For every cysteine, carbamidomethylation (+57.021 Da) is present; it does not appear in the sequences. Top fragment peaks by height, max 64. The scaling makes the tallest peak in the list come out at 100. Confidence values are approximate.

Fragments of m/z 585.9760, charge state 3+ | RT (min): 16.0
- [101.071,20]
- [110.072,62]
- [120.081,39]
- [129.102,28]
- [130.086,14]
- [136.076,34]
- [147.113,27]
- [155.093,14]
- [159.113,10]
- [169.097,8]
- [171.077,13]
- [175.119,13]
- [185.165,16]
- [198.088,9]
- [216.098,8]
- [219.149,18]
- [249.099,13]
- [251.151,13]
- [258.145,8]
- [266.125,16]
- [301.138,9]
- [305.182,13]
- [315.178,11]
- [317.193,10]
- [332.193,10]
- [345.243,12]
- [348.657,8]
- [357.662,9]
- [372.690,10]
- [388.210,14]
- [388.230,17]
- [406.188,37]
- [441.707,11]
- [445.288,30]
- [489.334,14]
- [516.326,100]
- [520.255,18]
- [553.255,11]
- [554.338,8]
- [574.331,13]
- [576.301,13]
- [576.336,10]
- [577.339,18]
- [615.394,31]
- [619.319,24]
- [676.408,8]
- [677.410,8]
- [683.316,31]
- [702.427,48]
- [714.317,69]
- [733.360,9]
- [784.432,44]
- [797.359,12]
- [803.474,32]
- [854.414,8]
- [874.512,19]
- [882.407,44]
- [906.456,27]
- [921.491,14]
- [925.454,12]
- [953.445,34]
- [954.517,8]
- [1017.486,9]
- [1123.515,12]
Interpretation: [+42.0106]-ASQNRDPAATSVAAARK - 99%
PTMs: acetylation on the N-terminus
Elemental formula: C71H122N26O26
Calculated monoisotopic mass: 1754.9024 Da
Precursor mass error: +2.2 ppm
Bonds covered: 9 of 16
Source protein: Ubiquitin-conjugating enzyme E2 C (UBE2C, O00762)
Protein positions: 2-18
Organism: Homo sapiens
Precursor neutral mass: 1754.906 Da
Assigned peaks: [(101.071, "Imm-Q"), (129.102, "y1-H2O"), (130.086, "y1-NH3"), (147.113, "y1"), (169.097, "int(PA)"), (198.088, "int(SQ-H2O)"), (216.098, "int(SQ)"), (258.145, "int(SVA)"), (348.657, "b6-H2O^2+"), (357.662, "b6^2+"), (406.188, "b7^2+"), (441.707, "b8^2+"), (445.288, "y4"), (516.326, "y5"), (615.394, "y6"), (702.427, "y7"), (714.317, "b6"), (803.474, "y8"), (854.414, "a8"), (874.512, "y9"), (882.407, "b8"), (925.454, "a9"), (953.445, "b9"), (1123.515, "b11-H2O")]

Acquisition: The sample analysed here came from Homo sapiens. Recorded for this sample: material: T lymphocyte nuclei; silac mix: resting vs IL-2 stimulated 5 min. The digestion used trypsin. Acquired with HCD fragmentation.